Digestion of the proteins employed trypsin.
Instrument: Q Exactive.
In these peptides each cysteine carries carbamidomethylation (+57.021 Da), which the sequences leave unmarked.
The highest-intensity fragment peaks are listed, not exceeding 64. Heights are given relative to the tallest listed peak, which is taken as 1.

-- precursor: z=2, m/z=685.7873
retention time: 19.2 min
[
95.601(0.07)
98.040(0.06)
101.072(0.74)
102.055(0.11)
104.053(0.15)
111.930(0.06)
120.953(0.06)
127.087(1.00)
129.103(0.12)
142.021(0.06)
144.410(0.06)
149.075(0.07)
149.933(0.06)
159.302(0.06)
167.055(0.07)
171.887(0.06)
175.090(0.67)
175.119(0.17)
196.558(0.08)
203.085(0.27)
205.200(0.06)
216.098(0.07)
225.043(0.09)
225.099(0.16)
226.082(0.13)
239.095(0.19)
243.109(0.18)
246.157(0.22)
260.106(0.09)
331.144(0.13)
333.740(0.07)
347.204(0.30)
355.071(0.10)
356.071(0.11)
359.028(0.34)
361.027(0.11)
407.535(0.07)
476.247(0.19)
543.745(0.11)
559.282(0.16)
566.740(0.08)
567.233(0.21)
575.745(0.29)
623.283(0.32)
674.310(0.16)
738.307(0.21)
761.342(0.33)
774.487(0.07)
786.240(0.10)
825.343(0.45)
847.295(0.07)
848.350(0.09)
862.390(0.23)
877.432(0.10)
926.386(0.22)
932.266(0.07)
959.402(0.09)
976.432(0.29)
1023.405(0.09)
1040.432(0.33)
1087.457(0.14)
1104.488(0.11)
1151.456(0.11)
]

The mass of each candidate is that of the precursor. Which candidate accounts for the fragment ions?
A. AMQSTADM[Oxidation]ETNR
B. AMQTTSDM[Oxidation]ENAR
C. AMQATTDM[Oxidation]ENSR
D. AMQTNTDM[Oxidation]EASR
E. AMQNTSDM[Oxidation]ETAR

Option E, AMQNTSDM[Oxidation]ETAR.

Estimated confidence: confident
Matched peaks:
* 101.072 = imm(Q)
* 175.090 = a2+
* 825.343 = y7+
* 1040.432 = y9+
* 761.342 = y7-CH4SO+
* 623.283 = y5+
* 347.204 = y3+
* 976.432 = y9-CH4SO+
* 575.745 = y10-H2O++
* 203.085 = b2+
* 862.390 = y8-CH4SO+
* 926.386 = y8+
* 246.157 = y2+
* 738.307 = y6+
* 476.247 = y4+
* 175.119 = y1+
* 674.310 = y6-CH4SO+
* 559.282 = y5-CH4SO+
* 104.053 = imm(M)
* 331.144 = b3+
* 1151.456 = y10-NH3+
* 102.055 = imm(E)
* 1104.488 = y10-CH4SO+
* 1023.405 = y9-NH3+